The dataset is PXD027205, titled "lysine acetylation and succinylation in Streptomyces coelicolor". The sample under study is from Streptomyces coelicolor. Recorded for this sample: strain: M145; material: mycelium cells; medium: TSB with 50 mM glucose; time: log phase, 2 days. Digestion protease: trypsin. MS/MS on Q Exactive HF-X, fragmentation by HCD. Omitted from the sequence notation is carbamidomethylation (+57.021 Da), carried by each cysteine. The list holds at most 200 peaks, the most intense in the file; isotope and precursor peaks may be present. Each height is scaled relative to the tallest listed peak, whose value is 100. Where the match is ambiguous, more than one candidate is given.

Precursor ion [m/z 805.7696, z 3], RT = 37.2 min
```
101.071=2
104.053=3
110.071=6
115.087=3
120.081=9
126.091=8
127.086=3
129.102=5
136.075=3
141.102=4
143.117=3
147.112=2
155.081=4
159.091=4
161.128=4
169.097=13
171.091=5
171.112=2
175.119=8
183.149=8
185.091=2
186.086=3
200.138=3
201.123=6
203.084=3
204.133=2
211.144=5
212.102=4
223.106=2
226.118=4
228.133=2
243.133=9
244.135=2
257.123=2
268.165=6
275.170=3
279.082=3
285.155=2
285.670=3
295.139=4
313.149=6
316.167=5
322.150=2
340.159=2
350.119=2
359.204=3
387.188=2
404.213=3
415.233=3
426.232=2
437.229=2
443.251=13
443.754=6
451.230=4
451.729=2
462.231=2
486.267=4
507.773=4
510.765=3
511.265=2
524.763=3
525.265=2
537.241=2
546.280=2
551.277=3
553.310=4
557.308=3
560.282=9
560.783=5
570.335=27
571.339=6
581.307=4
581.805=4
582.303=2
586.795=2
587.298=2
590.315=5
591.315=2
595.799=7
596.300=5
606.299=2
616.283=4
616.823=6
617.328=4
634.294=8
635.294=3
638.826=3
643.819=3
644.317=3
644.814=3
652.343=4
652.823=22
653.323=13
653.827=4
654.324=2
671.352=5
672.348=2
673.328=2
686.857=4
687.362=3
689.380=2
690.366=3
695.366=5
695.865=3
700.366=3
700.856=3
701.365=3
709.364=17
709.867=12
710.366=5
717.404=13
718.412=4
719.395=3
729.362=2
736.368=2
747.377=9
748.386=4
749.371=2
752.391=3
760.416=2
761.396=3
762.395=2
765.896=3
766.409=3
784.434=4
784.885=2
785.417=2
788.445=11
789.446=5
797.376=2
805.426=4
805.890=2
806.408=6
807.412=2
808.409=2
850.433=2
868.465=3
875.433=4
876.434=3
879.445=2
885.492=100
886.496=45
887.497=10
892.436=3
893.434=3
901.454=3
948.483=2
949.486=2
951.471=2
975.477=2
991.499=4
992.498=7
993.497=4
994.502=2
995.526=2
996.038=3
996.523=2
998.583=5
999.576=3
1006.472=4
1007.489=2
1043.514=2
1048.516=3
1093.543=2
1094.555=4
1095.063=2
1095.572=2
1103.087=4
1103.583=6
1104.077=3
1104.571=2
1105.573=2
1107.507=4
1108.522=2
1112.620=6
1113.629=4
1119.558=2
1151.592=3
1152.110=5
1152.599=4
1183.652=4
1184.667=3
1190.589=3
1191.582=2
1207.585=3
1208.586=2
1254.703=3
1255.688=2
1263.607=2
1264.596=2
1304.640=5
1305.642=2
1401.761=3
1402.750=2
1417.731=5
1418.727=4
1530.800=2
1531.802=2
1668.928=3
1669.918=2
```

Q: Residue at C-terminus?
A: Arginine (R).

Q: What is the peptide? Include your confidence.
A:
  IPGGTPSHPK[+42.0106]FAANLPAFPANLR, near certain, 99%

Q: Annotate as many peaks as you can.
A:
- 175.12: y(1)
- 570.34: y(5)
- 285.67: y(5)^2
- 717.40: y(6)
- 359.20: y(6)^2
- 788.45: y(7)
- 885.49: y(8)
- 443.25: y(8)^2
- 998.58: y(9)
- 1112.62: y(10)
- 1183.65: y(11)
- 1254.70: y(12)
- 1401.76: y(13)
- 1668.93: y(15)
- 995.53: y(18)^2
- 1103.09: y(21)^2
- 1151.59: y(22)^2
- 211.14: b(2)
- 268.17: b(3)
- 426.23: b(5)
- 747.38: b(8)
- 507.77: b(10)^2
- 581.31: b(11)^2
- 616.82: b(12)^2
- 652.34: b(13)^2
- 1417.73: b(14)
- 709.36: b(14)^2
- 1530.80: b(15)
- 765.90: b(15)^2
- 553.31: y(5)-NH3
- 868.47: y(8)-NH3
- 1094.56: y(21)-NH3^2
- 729.36: b(8)-H2O
- 700.86: b(14)-NH3^2
- 183.15: a(2)
- 127.09: internal PG-CO
- 141.10: internal PA-CO
- 155.08: internal PG
- 169.10: internal PA
- 185.09: internal PS
- 186.09: internal AN
- 200.14: internal NL-CO
- 212.10: internal PGG
- 228.13: internal NL
- 257.12: internal AAN
- 313.15: internal PGGT
- 316.17: internal PAF
- 322.15: internal PSH
- 415.23: internal PK[+42.0106]F
- 486.27: internal PK[+42.0106]FA
- 557.31: internal PK[+42.0106]FAA
- 671.35: internal PK[+42.0106]FAAN
- 110.07: Imm-H
- 120.08: Imm-F
- 126.09: Imm-K(ac)-NH3
- 143.12: Imm-K(ac)
- 443.75: y(8)^2 isotope
- 571.34: y(5) isotope
- 581.81: b(11)^2 isotope
- 582.30: b(11)^2 2nd isotope
- 617.33: b(12)^2 isotope
- 709.87: b(14)^2 isotope
- 710.37: b(14)^2 2nd isotope
- 718.41: y(6) isotope
- 748.39: b(8) isotope
- 789.45: y(7) isotope
- 886.50: y(8) isotope
- 887.50: y(8) 2nd isotope
- 1095.06: y(21)-NH3^2 isotope
- 1095.57: y(21)-NH3^2 2nd isotope
- 1103.58: y(21)^2 isotope
- 1104.08: y(21)^2 2nd isotope
- 1104.57: y(21)^2 3rd isotope
- 1113.63: y(10) isotope
- 1418.73: b(14) isotope
- 1531.80: b(15) isotope
- 1669.92: y(15) isotope

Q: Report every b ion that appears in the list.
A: b2, b3, b5, b8, b10, b11, b12, b13, b14 and b15.

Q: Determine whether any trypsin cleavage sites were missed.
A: Missed sites: 0.